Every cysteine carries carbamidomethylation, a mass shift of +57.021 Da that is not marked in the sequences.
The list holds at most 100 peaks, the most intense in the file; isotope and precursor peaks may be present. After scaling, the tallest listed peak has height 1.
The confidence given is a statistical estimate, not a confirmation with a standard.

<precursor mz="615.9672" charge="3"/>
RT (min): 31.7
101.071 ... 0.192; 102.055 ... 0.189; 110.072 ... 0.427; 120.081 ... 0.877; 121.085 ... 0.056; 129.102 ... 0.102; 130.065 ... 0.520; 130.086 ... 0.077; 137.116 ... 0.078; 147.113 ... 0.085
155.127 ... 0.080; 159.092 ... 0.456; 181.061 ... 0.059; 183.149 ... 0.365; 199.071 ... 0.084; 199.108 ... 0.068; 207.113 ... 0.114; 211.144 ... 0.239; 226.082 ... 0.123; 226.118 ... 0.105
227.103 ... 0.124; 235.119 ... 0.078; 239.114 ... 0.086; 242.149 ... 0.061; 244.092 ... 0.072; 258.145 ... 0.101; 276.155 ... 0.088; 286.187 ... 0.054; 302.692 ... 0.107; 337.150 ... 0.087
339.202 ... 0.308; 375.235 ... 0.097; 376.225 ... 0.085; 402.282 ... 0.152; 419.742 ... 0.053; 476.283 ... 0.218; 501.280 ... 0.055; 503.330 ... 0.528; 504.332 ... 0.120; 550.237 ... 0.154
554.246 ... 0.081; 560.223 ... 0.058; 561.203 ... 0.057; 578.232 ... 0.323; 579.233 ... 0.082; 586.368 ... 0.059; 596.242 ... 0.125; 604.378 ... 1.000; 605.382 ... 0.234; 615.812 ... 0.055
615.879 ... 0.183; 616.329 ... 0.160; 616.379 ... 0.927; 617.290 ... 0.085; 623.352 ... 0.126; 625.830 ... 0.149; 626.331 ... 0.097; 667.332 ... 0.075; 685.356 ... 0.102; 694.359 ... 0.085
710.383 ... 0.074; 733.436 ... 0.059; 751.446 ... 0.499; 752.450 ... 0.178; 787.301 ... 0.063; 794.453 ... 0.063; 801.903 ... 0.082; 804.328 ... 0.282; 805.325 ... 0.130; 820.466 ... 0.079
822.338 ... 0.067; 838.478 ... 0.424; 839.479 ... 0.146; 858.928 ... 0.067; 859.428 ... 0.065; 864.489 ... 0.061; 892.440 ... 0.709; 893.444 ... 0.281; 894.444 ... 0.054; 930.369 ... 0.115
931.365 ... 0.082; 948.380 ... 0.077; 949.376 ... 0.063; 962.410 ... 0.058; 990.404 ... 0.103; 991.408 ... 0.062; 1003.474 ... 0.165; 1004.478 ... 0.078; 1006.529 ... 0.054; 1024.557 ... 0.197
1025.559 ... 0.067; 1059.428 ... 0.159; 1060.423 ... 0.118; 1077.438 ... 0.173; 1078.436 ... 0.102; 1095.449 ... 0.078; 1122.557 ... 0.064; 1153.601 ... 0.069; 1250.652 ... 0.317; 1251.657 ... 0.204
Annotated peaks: y1 +K 147.113, y3 +VR 402.282, y4 +T 503.330, y5 +T 604.378, y5(2+) 302.692, y6 +F 751.446, y6(2+) 376.225, y7 +S 838.478, y7(2+) 419.742, y8 +W 1024.557, y9 +E 1153.601, y10 +P 1250.652, y10(2+) 625.830, y11(2+) +H 694.359, y13(2+) +NT 801.903, y14(2+) +N 858.928, b2 +EN 244.092, b5 +NTH 596.242, b7 +PE 822.338, b9 +WS 1095.449, y1-H2O 129.102, y1-NH3 130.086, y2-NH3 286.187, y5-H2O 586.368, y6-H2O 733.436, y7-H2O 820.466, y11-H2O(2+) 685.356, b2-H2O 226.082, b5-H2O 578.232, b7-H2O 804.328, b8-H2O 990.404, b9-H2O 1077.438, a1 102.055, PE-CO internal 199.108, PE internal 227.103, HP internal 235.119, TH internal 239.114, HPEW internal 550.237, imm. H 110.072, imm. F 120.081, imm. W 159.092, imm. F isotope 121.085, y4 isotope 504.332, b5-H2O isotope 579.233, y5 isotope 605.382, y10(2+) isotope 626.331, y6 isotope 752.450, b7-H2O isotope 805.325, y7 isotope 839.479, y14(2+) isotope 859.428, b8-H2O isotope 991.408, y8 isotope 1025.559, b9-H2O isotope 1078.436, y10 isotope 1251.657
Possible identities:
* ENNTHPEWSFTTVRK (high, 99%)
PTMs: none | Elemental formula: C81H120N24O26 | Calculated mass: 1844.8806 Da | From protein: Serine/threonine-protein kinase 26 (STK26, Q9P289) | Position in protein: 317-331 | Species: Homo sapiens | Precursor neutral mass: 1844.880 Da

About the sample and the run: The sample under study is from Homo sapiens. Recorded for this sample: strain: HEK293; material: cells; extract: total proteome; method: SILAC labelling; fraction: 04. Proteolysis: trypsin. Fragmentation method: HCD.